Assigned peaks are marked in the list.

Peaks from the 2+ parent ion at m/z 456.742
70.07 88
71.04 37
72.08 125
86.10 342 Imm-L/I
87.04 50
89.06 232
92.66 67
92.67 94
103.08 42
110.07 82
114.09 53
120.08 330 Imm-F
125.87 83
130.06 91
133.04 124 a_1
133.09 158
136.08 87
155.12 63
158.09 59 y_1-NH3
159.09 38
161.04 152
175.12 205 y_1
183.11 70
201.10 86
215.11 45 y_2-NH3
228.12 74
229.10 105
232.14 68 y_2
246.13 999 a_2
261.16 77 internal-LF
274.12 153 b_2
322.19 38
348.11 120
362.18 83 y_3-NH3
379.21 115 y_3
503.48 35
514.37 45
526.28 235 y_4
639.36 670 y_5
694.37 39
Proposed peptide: C(cam)ILFFGR
Chance of being right: 99%
PTMs: carbamidomethylation on C1; Explained intensity: 62%; Organism: Homo sapiens; Residues the ladder does not order: C1-I2

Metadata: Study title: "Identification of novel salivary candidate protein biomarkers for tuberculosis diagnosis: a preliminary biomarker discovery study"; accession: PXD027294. Sample source (organism): Homo sapiens. Experimental condition: material: saliva. The peptides result from digestion with trypsin. Instrument used: Q Exactive. Fragmentation used: HCD.